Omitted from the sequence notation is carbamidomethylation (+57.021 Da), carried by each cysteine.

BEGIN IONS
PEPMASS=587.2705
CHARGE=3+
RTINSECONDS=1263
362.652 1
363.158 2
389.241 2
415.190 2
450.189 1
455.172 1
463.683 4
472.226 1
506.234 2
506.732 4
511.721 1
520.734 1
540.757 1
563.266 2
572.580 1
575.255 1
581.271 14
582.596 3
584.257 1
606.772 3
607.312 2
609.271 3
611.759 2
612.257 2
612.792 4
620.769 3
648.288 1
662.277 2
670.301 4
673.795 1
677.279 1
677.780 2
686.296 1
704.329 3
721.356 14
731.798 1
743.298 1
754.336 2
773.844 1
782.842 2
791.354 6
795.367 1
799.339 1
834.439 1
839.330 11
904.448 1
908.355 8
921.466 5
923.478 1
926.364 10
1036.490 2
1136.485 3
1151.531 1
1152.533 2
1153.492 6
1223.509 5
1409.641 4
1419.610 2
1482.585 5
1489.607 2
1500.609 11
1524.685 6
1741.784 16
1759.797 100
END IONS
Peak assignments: y3 +EIK (389.241), y5 +SM (607.312), y6 +N (721.356), y7 +I (834.439), y8 +S (921.466), y9 +D (1036.490), y10 +D (1151.531), b3 +ERE (415.190), b5 +GH (609.271), b6++ +D (362.652), b7 +D (839.330), b8 +S (926.364), b8++ (463.683), b10 +IN (1153.492), b11++ +S (620.769), b12++ +M (686.296), b13 +E (1500.609), y6-NH3 (704.329), y8-NH3 (904.448), b8-H2O (908.355), b8-NH3++ (455.172), b9-NH3++ (511.721), b11-NH3 (1223.509), b11-H2O++ (611.759), b11-NH3++ (612.257), b12-H2O++ (677.279), b12-NH3++ (677.780), b13-H2O (1482.585), precursor-H2O+++ (581.271), precursor (1759.797), y10 M+1 (1152.533)
Best candidate: EREGHDDSINSMEIK
Confidence in the match: 99%
Close rivals: none
Calculated mass: 1758.7843 Da | Intensity explained: 73% | Cleavages seen: 10 of 14 | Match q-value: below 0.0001 | Protein match: Formimidoyltransferase-cyclodeaminase (EDS130_LOCUS10964, A0A814BE42)

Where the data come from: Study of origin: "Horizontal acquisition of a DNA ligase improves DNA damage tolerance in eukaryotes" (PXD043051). Derived from Adineta vaga. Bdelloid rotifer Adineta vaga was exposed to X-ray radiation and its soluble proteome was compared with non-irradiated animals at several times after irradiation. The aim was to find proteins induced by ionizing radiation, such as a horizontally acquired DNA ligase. Conditions of this sample: material: whole animal soluble protein extract. Protease: trypsin. The instrument was timsTOF Pro.